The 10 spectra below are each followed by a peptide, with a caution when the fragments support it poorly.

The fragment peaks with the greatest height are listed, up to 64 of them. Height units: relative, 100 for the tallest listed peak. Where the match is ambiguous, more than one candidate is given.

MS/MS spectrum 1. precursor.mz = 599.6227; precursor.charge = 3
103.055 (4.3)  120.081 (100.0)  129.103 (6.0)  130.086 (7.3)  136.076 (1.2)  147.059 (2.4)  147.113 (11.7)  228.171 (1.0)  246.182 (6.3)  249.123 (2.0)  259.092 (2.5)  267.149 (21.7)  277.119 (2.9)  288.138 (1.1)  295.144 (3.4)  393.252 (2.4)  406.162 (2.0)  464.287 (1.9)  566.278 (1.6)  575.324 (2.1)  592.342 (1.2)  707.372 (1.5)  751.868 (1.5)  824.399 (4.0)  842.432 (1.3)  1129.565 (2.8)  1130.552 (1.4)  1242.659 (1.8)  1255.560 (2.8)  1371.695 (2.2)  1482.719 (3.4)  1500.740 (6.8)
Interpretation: FFEEIC[Propionamide]LLDQAFVK with an aluminium ion in place of three protons (+23.958 Da); the site is not settled - tentative, 40%
Ions assigned:
147.113 → y1
246.182 → y2
393.252 → y3
464.287 → y4
592.342 → y5
566.278 → y9(2+)
751.868 → y12(2+)
295.144 → b2
129.103 → y1-18
130.086 → y1-17
228.171 → y2-18
575.324 → y5-17
267.149 → a2
249.123 → int FE-28
259.092 → int EE
277.119 → int FE
288.138 → int IC[+71.0371]
406.162 → int FEE
120.081 → immonium F

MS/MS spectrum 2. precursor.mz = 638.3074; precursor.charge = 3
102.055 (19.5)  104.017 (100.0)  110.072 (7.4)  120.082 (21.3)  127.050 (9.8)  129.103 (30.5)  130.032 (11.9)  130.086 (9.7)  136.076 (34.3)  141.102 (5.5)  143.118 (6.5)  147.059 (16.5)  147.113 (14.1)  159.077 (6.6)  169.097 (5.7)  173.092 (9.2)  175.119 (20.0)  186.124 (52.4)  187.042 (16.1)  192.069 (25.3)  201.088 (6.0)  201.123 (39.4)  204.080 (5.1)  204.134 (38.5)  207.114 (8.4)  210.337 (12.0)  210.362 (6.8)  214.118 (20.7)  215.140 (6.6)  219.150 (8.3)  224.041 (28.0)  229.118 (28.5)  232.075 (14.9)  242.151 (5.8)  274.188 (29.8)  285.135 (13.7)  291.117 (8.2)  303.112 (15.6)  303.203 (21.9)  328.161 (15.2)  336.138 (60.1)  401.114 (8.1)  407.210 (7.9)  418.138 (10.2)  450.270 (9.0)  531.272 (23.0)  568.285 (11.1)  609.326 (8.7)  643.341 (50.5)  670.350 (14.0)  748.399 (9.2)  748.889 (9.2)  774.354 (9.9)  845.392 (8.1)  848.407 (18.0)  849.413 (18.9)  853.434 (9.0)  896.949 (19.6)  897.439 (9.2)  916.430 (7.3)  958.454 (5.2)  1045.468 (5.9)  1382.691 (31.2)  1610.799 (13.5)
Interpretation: C[+71.0371]GADIPIEERDPE[+14.0157]EVR - speculative, 20%; or C[+71.0371]GADIPIEERDPEE[+14.0157]VR - speculative, 20%
The site of the modification is ambiguous.
Ions assigned, assuming the first:
175.119 → y1
274.188 → y2
643.341 → y5
1382.691 → y11
748.399 → y12(2+)
1610.799 → y13
232.075 → b2
303.112 → b3
418.138 → b4
897.439 → y7-17
147.059 → a1
204.080 → a2
102.055 → immonium E

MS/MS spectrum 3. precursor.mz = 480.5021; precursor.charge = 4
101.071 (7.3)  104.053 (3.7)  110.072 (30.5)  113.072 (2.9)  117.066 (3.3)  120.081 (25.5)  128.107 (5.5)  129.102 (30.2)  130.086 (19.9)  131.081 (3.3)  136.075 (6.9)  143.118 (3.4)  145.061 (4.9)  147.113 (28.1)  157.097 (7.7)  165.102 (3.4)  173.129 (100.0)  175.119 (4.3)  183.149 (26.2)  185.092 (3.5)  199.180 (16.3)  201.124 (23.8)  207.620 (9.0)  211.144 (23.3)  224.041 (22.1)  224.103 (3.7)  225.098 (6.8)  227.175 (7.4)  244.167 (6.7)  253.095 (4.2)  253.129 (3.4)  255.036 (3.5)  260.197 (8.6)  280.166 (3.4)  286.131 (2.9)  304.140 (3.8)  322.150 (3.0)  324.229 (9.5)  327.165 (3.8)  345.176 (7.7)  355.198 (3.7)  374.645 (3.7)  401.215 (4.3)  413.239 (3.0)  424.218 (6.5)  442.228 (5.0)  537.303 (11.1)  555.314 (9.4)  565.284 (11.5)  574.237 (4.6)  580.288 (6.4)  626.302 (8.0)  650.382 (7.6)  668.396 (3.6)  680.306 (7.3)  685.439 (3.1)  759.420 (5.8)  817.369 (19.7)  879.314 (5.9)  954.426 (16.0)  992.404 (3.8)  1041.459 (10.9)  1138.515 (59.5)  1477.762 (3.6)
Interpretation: TVGSPLLLPSHHDC[+71.0371]MIK - good, 90%
Ions assigned:
147.113 → y1
260.197 → y2
565.284 → y4
680.306 → y5
817.369 → y6
954.426 → y7
1041.459 → y8
1138.515 → y9
626.302 → y10(2+)
1477.762 → y12
201.124 → b2
345.176 → b4
442.228 → b5
555.314 → b6
668.396 → b7
129.102 → y1-18
130.086 → y1-17
327.165 → b4-18
424.218 → b5-18
537.303 → b6-18
650.382 → b7-18
173.129 → a2
117.066 → int GS-28
145.061 → int GS
157.097 → int VG
183.149 → int PL-28
185.092 → int SP
199.180 → int LL-28
211.144 → int PL
225.098 → int SH
227.175 → int LL
253.095 → int HD
304.140 → int PSH-18
322.150 → int PSH
324.229 → int PLL
355.198 → int GSPL
574.237 → int PSHHD
104.053 → immonium M
110.072 → immonium H

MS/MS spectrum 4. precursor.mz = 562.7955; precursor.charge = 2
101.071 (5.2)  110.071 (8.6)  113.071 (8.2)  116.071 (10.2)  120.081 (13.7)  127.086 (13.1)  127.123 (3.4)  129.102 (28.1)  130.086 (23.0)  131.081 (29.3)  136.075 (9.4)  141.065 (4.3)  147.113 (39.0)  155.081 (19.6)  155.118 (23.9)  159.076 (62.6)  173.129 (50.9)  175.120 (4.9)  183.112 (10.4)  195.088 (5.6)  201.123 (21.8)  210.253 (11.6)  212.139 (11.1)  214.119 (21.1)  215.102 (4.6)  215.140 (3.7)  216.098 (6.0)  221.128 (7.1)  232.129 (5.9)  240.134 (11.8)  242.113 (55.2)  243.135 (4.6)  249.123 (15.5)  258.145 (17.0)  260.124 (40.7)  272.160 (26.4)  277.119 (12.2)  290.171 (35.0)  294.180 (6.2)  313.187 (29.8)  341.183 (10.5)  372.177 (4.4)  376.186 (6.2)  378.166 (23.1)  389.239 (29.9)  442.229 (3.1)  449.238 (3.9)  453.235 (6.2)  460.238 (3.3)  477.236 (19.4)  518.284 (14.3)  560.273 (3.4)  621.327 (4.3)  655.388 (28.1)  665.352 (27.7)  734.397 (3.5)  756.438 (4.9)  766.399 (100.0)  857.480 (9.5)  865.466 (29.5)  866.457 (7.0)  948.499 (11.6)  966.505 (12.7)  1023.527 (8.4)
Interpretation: TGTVTFEVE[Methyl]K - good, 90%
PTMs: methylation on E9
Monoisotopic mass: 1123.5761 Da
Bonds covered: 9 of 9
Ions assigned:
147.113 → y1
290.171 → y2
389.239 → y3
518.284 → y4
665.352 → y5
766.399 → y6
865.466 → y7
966.505 → y8
1023.527 → y9
159.076 → b2
260.124 → b3
460.238 → b5
129.102 → y1-18
130.086 → y1-17
272.160 → y2-18
948.499 → y8-18
141.065 → b2-18
242.113 → b3-18
341.183 → b4-18
442.229 → b5-18
131.081 → a2
232.129 → a3
173.129 → int TV-28
183.112 → int TV-18
201.123 → int TV
215.140 → int VE[Methyl]-28
221.128 → int TF-28
240.134 → int GTV-18
243.135 → int VE[Methyl]
249.123 → int TF
258.145 → int GTV
277.119 → int FE
372.177 → int EVE[Methyl]
376.186 → int FEV
378.166 → int TFE
449.238 → int TVTF
477.236 → int VTFE
120.081 → immonium F

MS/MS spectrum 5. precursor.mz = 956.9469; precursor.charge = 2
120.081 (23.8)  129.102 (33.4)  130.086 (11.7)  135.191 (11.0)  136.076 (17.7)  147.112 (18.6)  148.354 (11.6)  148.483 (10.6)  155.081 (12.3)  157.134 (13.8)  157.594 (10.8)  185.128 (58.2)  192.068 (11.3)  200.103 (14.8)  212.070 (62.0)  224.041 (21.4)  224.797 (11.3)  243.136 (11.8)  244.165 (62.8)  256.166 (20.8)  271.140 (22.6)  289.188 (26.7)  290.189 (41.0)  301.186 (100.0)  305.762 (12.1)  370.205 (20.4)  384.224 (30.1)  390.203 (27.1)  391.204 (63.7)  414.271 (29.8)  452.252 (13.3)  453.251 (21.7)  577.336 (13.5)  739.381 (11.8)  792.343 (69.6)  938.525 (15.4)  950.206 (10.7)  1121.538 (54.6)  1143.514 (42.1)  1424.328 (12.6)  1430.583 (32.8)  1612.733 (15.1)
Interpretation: IAAQVGDDPC[Propionamide]C[Propionamide]VYIGPK + a sodium ion in place of a proton (+21.982 Da) (site open) - tentative, 40%
Ions assigned:
147.112 → y1
244.165 → y2
301.186 → y3
414.271 → y4
577.336 → y5
1121.538 → y9
1430.583 → y12
185.128 → b2
256.166 → b3
384.224 → b4
792.343 → b8
1612.733 → b14
129.102 → y1-18
130.086 → y1-17
157.134 → a2
155.081 → int GP
200.103 → int AQ
271.140 → int AAQ
370.205 → int AAQV
136.076 → immonium Y

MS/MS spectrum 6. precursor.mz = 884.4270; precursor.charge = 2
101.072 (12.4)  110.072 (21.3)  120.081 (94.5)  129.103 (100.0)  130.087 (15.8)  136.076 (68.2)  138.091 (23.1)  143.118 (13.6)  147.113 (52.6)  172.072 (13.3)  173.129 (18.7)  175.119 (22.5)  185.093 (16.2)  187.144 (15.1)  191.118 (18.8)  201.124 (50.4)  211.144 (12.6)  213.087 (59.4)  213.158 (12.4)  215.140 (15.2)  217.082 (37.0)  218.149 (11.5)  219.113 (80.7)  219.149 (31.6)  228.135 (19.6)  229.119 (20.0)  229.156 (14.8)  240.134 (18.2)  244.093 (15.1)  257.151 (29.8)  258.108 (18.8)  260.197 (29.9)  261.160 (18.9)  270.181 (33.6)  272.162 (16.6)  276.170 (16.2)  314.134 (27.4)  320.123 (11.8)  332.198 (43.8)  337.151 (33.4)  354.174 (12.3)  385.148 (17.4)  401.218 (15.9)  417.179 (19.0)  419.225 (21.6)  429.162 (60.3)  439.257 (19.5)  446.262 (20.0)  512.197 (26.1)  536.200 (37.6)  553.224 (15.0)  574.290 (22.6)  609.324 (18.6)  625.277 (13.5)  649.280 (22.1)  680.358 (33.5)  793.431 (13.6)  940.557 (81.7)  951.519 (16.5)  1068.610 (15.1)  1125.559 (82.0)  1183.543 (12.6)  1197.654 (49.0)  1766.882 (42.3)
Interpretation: PDTDTIC[+71.0371]SAIAYADLK - good, 90%
Ions assigned:
147.113 → y1
260.197 → y2
446.262 → y4
609.324 → y5
680.358 → y6
951.519 → y9
1125.559 → y10
213.087 → b2
314.134 → b3
429.162 → b4
129.103 → y1-18
130.087 → y1-17
512.197 → b5-18
625.277 → b6-18
185.093 → a2
272.162 → int SAI
419.225 → int AIAY
136.076 → immonium Y

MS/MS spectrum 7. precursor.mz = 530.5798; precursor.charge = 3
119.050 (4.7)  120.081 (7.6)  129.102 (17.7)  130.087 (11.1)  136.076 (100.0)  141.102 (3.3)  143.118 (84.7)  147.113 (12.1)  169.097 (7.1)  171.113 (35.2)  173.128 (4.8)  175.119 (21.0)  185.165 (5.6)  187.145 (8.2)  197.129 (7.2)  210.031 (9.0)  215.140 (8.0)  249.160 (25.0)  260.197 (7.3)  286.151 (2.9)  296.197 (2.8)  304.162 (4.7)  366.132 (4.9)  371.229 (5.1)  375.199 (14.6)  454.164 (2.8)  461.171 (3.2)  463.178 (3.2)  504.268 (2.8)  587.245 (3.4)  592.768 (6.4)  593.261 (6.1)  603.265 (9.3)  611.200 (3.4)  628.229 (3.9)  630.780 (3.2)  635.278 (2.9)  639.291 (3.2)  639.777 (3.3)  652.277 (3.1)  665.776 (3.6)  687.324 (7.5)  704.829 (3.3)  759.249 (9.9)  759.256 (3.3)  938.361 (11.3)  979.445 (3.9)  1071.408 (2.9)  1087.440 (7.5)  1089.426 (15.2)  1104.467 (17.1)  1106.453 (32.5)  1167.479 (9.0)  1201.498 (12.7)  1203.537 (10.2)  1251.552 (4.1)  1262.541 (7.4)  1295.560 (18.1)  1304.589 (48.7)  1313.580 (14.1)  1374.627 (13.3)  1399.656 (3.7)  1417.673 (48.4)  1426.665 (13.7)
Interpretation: YLEGEEITIDELK plus a calcium ion in place of two protons (+37.947 Da), site not determined - good, 90%
Ions assigned:
147.113 → y1
260.197 → y2
504.268 → y4
592.768 → y10(2+)
1313.580 → y11
1426.665 → y12
759.249 → b6
1201.498 → b10
129.102 → y1-18
130.087 → y1-17
371.229 → y3-18
1295.560 → y11-18
704.829 → y12-18(2+)
249.160 → a2
136.076 → immonium Y

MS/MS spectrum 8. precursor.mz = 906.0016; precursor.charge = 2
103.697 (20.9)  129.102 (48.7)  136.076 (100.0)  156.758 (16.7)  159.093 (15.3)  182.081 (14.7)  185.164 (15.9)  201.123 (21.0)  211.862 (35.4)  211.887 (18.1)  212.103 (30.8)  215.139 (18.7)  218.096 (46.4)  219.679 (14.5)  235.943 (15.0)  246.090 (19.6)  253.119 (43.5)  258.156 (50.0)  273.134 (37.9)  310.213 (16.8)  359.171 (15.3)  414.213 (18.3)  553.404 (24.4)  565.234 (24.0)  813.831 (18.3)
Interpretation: KLVVIGGGYIGTELGTAY - tentative, 60%
Ions assigned:
182.081 → y1
253.119 → y2
553.404 → b5
136.076 → immonium Y

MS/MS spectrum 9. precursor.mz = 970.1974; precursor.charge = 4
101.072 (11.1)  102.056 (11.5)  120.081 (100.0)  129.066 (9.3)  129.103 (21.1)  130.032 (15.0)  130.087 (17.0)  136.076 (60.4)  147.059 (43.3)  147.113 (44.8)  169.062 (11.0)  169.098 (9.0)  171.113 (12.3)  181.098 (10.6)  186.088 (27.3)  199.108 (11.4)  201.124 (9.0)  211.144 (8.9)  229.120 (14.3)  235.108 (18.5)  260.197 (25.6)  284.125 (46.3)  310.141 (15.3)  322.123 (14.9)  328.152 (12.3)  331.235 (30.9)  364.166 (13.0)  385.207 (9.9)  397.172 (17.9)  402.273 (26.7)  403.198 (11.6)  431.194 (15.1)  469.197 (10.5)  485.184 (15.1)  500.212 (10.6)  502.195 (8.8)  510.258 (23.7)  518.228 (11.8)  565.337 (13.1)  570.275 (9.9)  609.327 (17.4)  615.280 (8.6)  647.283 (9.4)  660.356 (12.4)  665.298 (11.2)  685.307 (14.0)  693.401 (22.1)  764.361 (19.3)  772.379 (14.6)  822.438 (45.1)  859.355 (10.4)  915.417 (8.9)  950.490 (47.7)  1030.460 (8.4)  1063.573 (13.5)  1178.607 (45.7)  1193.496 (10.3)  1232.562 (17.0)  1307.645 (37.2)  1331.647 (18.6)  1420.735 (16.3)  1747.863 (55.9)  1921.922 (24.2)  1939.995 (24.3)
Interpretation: GQW[+3.9949]SVFC[+71.0371]FYPADFSFVC[+71.0371]PTELEDLQEQYAALK - speculative, 35%
Ions assigned:
147.113 → y1
260.197 → y2
331.235 → y3
402.273 → y4
565.337 → y5
693.401 → y6
822.438 → y7
950.490 → y8
1063.573 → y9
1178.607 → y10
1307.645 → y11
1420.735 → y12
1747.863 → y15
1921.922 → y16
186.088 → b2
1030.460 → b8
1193.496 → b9
129.103 → y1-18
130.087 → y1-17
169.062 → b2-17
169.098 → int PA
171.113 → int PT-28
181.098 → int PT-18
199.108 → int PT
201.124 → int DL-28
229.120 → int DL
235.108 → int FS
284.125 → int PAD
310.141 → int PTE-18
322.123 → int FC[+71.0371]
328.152 → int PTE
431.194 → int PADF
485.184 → int C[+71.0371]FY
502.195 → int C[+71.0371]PTE
518.228 → int PADFS
570.275 → int PTELE
665.298 → int PADFSF
685.307 → int PTELED
101.072 → immonium Q
102.056 → immonium E
120.081 → immonium F
136.076 → immonium Y

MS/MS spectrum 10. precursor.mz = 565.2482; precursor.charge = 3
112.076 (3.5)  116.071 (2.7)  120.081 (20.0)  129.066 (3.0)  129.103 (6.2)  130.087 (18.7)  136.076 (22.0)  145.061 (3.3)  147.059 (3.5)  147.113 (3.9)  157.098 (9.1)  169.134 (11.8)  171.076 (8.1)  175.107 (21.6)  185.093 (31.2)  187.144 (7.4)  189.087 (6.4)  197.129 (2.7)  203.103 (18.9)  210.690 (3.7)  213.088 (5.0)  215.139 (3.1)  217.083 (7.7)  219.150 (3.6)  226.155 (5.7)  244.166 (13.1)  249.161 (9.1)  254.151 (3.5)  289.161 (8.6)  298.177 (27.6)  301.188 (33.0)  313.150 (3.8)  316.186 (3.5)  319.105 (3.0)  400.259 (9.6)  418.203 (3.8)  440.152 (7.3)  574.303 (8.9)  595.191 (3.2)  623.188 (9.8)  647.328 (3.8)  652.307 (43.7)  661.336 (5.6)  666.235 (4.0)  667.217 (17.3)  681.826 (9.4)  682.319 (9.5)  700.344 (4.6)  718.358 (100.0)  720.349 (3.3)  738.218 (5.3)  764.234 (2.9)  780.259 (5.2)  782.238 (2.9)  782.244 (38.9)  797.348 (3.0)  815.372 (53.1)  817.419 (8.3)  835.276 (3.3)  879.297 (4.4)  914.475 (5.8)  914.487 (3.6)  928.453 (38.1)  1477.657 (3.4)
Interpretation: TDDPDVDPVGSC[Propionamide]VGPK with a sodium ion in place of a proton (+21.982 Da); the site is not settled - tentative, 40%
Ions assigned:
147.113 → y1
244.166 → y2
301.188 → y3
400.259 → y4
574.303 → y5
661.336 → y6
718.358 → y7
817.419 → y8
914.475 → y9
681.826 → y13(2+)
1477.657 → y14
217.083 → b2
780.259 → b7
129.103 → y1-18
130.087 → y1-17
226.155 → y2-18
700.344 → y7-18
189.087 → a2
254.151 → int PVG
319.105 → int GSC[+71.0371]

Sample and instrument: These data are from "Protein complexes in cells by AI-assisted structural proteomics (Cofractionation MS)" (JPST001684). This one is from Bacillus subtilis subsp. subtilis str. 168. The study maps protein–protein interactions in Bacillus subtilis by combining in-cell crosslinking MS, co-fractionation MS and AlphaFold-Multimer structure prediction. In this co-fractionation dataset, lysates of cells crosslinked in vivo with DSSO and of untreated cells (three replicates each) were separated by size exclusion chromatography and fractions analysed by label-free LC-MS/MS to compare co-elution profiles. Peptides were produced with trypsin as the protease. The mass spectrometer was Q Exactive.